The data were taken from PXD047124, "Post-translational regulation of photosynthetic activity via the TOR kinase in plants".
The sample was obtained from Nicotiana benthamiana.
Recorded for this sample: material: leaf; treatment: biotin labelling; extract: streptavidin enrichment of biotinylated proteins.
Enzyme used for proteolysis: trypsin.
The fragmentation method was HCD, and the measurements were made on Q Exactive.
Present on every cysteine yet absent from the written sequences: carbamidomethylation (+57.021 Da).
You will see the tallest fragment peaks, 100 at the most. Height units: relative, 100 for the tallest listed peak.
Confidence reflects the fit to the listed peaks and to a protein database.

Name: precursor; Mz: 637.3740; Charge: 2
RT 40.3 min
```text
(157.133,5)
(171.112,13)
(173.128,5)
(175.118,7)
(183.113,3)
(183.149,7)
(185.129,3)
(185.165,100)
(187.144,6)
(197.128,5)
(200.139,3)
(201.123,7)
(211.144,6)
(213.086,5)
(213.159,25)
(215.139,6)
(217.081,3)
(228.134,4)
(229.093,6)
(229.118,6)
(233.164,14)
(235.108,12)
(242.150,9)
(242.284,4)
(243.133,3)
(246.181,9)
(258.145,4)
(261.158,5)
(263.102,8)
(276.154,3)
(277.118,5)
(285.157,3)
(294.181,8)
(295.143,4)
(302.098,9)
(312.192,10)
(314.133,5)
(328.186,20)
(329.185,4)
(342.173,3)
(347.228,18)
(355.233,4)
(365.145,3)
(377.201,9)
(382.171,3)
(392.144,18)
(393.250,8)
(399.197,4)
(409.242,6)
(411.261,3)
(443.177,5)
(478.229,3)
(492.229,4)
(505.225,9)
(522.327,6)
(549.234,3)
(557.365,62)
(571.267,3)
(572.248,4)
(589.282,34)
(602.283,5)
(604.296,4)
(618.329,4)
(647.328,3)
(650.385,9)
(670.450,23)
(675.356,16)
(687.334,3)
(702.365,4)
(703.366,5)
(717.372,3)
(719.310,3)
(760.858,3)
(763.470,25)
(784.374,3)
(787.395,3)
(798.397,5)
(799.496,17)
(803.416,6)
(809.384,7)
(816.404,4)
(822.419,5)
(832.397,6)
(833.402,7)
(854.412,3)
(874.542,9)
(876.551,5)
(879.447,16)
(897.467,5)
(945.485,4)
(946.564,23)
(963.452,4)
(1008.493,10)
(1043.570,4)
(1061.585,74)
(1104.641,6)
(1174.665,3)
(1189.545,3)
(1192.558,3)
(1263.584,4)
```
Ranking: {"VIDFELPITVK": "99%"}
PTMs: none
Formula: C61H100N12O17
Precursor error: +0.4 ppm
Share of listed intensity explained: 55%
Order taken from the database: P7-I8, V10-K11
Identified fragments: 185.165 [a2]; 1061.585 [y9]; 557.365 [y5]; 213.159 [b2]; 946.564 [y8]; 670.450 [y6]; 328.186 [b3]; 392.144 [int DFE]; 347.228 [y3]; 799.496 [y7]; 235.108 [int DF-CO]; 312.192 [int PIT]; 505.225 [int IDFE]; 246.181 [y2]; 263.102 [int DF]; 294.181 [int PIT-H2O]; 183.149 [int LP-CO]; 201.123 [int TV]; 211.144 [int LP]; 215.139 [int IT]; 187.144 [int IT-CO]; 229.118 [int ID]; 277.118 [int FE]; 197.128 [int IT-H2O]; 173.128 [int TV-CO]; 604.296 [b5]; 1043.570 [y9-H2O]; 243.133 [int EL]; 183.113 [int TV-H2O]; 411.261 [int PITV]; 1174.665 [y10]
Probably co-isolated: LFTFHADICTLPDTEK/3 at m/z 636.65, with 261.158 [b2]; 276.154 [y2]; 377.201 [y3]; 492.229 [y4]; 589.282 [y5]; 702.365 [y6]; 717.372 [b6]; 803.416 [y7]; 832.397 [b7]; 945.485 [b8]